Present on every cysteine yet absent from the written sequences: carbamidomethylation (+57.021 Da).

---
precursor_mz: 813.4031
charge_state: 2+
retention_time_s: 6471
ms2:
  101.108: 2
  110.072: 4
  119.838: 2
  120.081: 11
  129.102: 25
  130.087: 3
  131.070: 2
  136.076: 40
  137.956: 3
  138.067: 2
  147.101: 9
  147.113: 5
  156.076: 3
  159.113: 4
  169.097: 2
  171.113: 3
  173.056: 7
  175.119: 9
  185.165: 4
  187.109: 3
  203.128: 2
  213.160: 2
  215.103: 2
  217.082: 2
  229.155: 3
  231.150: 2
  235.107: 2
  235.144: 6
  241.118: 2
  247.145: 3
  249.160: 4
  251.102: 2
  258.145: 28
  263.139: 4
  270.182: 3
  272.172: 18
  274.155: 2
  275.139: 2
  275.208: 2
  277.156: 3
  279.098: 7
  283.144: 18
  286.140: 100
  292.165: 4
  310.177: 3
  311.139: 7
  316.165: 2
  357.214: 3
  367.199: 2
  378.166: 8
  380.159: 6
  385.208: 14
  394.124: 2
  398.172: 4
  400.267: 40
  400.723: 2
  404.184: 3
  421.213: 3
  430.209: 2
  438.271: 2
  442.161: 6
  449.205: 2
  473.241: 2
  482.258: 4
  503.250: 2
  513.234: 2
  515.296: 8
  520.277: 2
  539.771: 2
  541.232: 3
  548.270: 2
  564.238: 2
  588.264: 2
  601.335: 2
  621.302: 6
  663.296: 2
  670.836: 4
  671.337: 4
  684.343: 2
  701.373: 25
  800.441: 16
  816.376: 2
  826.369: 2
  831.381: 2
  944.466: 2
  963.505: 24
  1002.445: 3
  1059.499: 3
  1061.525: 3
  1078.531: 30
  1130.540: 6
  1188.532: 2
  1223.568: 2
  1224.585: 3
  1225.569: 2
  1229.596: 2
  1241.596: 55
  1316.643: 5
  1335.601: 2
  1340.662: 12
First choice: DGLVYDYVWDKPR
Conf.: 0.99
PTMs: none; Molecular formula: C76H108N18O22; Monoisotopic mass: 1624.7886 Da; Precursor mass error: +1.9 ppm; Matched intensity: 71%; Backbone bonds with an ion: 11 of 12; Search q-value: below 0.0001; Source protein: Dynein axonemal heavy chain 7 (CHLRE_05g244250v5, A0A2K3DSC5); Residues: 2192-2204; Organism: Chlamydomonas reinhardtii; Neutral mass: 1624.792 Da; Residues the ladder does not order: D1-G2
Peak identities: 175.119 y_1; 272.172 y_2; 400.267 y_3; 515.296 y_4; 701.373 y_5; 800.441 y_6; 400.723 y_6++; 963.505 y_7; 482.258 y_7++; 1078.531 y_8; 539.771 y_8++; 1241.596 y_9; 621.302 y_9++; 1340.662 y_10; 670.836 y_10++; 173.056 b_2; 286.140 b_3; 385.208 b_4; 548.270 b_5; 663.296 b_6; 826.369 b_7; 684.343 y_5-NH3; 367.199 b_4-H2O; 258.145 a_3; 357.214 a_4; 520.277 a_5; 171.113 internal-GL; 185.165 internal-LV-CO; 213.160 internal-LV; 235.144 internal-VY-CO; 251.102 internal-YD-CO; 263.139 internal-VY; 270.182 internal-GLV; 279.098 internal-YD; 378.166 internal-VYD; 430.209 internal-WDK; 442.161 internal-YDY; 541.232 internal-VYDY; 101.108 Imm-K; 136.076 Imm-Y; 671.337 y_10++ 13C
Probable co-eluting peptide: KYFSVADIDDYYK [z=2] - 147.113 y_1; 292.165 b_2; 310.177 y_2; 473.241 y_3; 588.264 y_4; 816.376 y_6; 1002.445 y_8; 1335.601 y_11

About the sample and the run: Sample organism: Chlamydomonas reinhardtii. Conditions of this sample: strain: 21gr (CC-1690, mt+); genotype: wild type; material: cilia. Digestion was done with trypsin. The instrument in this experiment was Q Exactive HF; ions were fragmented by HCD.